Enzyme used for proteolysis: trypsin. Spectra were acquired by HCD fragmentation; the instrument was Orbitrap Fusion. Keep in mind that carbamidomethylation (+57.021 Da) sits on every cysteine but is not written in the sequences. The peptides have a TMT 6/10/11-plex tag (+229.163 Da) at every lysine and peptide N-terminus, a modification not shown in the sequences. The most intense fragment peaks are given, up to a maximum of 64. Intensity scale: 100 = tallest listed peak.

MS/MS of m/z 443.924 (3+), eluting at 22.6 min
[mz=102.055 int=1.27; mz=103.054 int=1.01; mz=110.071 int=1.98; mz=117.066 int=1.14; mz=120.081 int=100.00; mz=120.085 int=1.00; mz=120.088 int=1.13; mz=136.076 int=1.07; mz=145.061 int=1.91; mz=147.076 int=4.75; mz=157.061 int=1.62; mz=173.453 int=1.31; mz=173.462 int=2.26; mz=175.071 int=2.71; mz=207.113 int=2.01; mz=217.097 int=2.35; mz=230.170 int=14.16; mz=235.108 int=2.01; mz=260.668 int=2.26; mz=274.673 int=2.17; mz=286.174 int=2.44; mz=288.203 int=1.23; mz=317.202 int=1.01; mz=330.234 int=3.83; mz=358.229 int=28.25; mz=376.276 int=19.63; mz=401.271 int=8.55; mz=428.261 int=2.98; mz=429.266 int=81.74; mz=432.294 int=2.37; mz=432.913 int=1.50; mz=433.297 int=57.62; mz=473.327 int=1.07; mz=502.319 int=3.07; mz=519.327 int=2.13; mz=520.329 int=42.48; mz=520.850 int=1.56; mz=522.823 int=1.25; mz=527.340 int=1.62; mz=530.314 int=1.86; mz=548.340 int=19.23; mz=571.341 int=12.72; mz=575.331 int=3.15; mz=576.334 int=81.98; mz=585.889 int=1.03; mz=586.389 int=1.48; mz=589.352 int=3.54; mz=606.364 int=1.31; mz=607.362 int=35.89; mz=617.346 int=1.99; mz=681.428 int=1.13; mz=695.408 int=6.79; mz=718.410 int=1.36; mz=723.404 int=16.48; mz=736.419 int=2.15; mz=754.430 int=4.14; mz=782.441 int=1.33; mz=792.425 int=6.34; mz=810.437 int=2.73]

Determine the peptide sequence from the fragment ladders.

Given a precursor m/z of 443.924 and a charge of 3+, the neutral mass equals 1328.750 Da.

We read the y series from the C-terminus, starting from water plus a proton (19.018):
y1 376.276: +357.258 = K(+229.16)
y2 433.297: +57.021 = G
y3 520.329: +87.032 = S
y4 607.362: +87.033 = S
y5 754.430: +147.068 = F
Last y ion to MH+: 575.33 = residues not identified by this step

Reading from the N-terminal end, the b series starts at a proton (1.007):
b1 358.229: +357.222 = Q with the terminal +229.16
b2 429.266: +71.037 = A
b3 576.334: +147.068 = F
b4 723.404: +147.070 = F
b5 810.437: +87.033 = S
Gap from the last b ion to MH+ - H2O: 501.31 = residues not identified by this step

The spectrum matches QAFFSSGK, whose calculated mass is 1328.749 Da.

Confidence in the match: 0.99
Assigned peaks:
117.07,int. SG-CO
120.08,immonium F
145.06,int. SG
147.08,int. SS-CO
157.06,int. SS-H2O
175.07,int. SS
207.11,int. FS-CO
217.10,int. FS-H2O
230.17,intact tag
235.11,int. FS
260.67,y3(2+)
330.23,a1
358.23,b1
376.28,y1
401.27,a2
429.27,b2
433.30,y2
502.32,y3-H2O
520.33,y3
548.34,a3
576.33,b3
589.35,y4-H2O
607.36,y4
695.41,a4
723.40,b4
736.42,y5-H2O
754.43,y5
782.44,a5
792.43,b5-H2O
810.44,b5